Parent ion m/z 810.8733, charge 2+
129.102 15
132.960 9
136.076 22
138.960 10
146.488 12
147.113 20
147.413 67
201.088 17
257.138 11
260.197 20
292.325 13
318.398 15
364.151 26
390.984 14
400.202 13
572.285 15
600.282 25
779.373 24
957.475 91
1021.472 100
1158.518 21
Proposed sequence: EAYVHPC[+57.0215]VM[+15.9949]EELK, probability 99%
Modifications: carbamidomethylation on C7 and oxidation on M9 | Molecular formula: C70H109N17O23S2 | Theoretical neutral mass: 1619.7324 Da | Explained intensity: 69% | Backbone bonds with an ion: 6 of 12
Identified fragments:
y1 147.113
y2 260.197
y8 1021.472
y9 1158.518
b2 201.088
b3 364.151
b5 600.282
y1-H2O 129.102
y8-CH4SO 957.475
a5 572.285
internal YVH 400.202
Y immonium 136.076

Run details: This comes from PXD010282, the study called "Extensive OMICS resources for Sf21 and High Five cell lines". Organisms in this study: Spodoptera frugiperda and Trichoplusia ni. Conditions of this sample: strain: High Five; material: cells; extract: tryptic peptides, high pH reversed-phase prefractionated; method: MaxQuant Andromeda peak list, HCD FTMS. Protease: trypsin. These are deconvoluted peaks, so an ion of higher charge, the precursor included, can appear at its 1+ m/z.